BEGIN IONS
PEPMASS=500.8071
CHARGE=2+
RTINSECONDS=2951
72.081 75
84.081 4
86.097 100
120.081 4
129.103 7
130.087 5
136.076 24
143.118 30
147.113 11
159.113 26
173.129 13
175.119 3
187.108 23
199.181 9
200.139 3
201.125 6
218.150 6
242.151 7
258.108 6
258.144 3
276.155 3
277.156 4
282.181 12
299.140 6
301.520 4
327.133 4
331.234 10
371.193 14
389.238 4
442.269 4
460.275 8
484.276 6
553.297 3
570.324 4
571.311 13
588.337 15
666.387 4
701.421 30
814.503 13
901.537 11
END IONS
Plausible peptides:
1) VSILQEIAK, high, 99%
Mods: none
Chemical formula: C45H81N11O14
Theoretical neutral mass: 999.5964 Da
Precursor mass error: +3.2 ppm
Cleavages seen: 8 of 8
Order not shown by the fragments: none
Fragment ions: 86.097 [imm(L/I)], 72.081 [imm(V)], 701.421 [y6], 159.113 [a2], 187.108 [b2], 588.337 [y5], 371.193 [LQE internal], 814.503 [y7], 571.311 [y5-17], 282.181 [b3-18], 901.537 [y8], 147.113 [y1], 331.234 [y3], 460.275 [y4], 129.103 [y1-18], 242.151 [LQ internal], 484.276 [ILQE internal], 258.108 [QE internal], 218.150 [y2], 201.125 [y2-17], 130.087 [y1-17], 84.081 [imm(K-17)], 570.324 [y5-18], 442.269 [y4-18], 200.139 [y2-18]

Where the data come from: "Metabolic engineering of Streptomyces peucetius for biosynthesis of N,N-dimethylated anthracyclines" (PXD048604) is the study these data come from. Material from Streptomyces peucetius subsp. caesius was analysed. Cleaved with trypsin. Instrument = Q Exactive HF; fragmentation = HCD.